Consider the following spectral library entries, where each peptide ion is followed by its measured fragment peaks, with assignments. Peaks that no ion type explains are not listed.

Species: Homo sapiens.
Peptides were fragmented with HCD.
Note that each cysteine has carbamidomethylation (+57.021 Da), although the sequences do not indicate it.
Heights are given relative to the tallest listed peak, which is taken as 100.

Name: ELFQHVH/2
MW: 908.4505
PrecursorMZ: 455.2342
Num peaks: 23
110.072 42 Imm-H
120.081 100 Imm-F
156.077 67 y1
215.139 93 a2
225.123 12 b2-H2O
237.134 37 y2-H2O
243.134 20 b2
252.122 4 y4-NH3++
255.145 37 y2
260.634 4 y4++
276.134 13 int FQ
334.170 31 y5++
365.192 14 int QHV
390.711 5 y6++
392.204 53 y3
413.192 37 int FQH
446.226 37 precursor-H2O++
502.253 20 y4-H2O
503.234 36 y4-NH3
512.262 24 int FQHV
520.261 17 y4
637.306 10 b5-H2O
667.330 54 y5
Confidence: 0.99

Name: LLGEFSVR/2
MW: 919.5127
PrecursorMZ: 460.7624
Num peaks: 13
175.119 3 y1
199.180 47 a2
227.175 14 b2
284.196 2 b3
300.154 1 int LGE
361.218 3 y3
404.221 2 y7++
508.287 11 y4
637.328 4 y5
676.343 1 y6-H2O
677.330 1 y6-NH3
694.350 100 y6
807.434 16 y7
Confidence: 0.95

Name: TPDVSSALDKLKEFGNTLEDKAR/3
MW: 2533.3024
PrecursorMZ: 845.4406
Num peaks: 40
175.118 18 y1
185.092 7 int PD-CO
187.107 20 int VS
199.107 23 b2
213.087 61 int PD
215.139 6 int TL
244.129 8 int DK
246.156 6 y2
296.124 8 b3-H2O
301.150 20 y5-NH3++
312.156 23 int PDV
314.134 100 b3
374.250 57 y3
385.207 29 a4
395.194 6 b4-H2O
399.189 7 int PDVS
413.202 33 b4
489.277 18 y4
618.320 19 y5
640.295 5 b7-H2O
704.366 16 y12++
731.404 18 y6
811.761 15 y22+++
824.951 23 y14++
832.456 8 y7
882.476 7 y15++
939.003 7 y16++
946.493 18 y8
966.019 6 y17-NH3++
974.526 6 y17++
1003.514 56 y9
1018.038 18 y18++
1061.561 66 y19++
1111.086 13 y20++
1150.584 56 y10
1168.614 31 y21++
1261.627 7 y11-H2O
1279.628 48 y11
1407.720 36 y12
1520.795 15 y13
Confidence: 0.99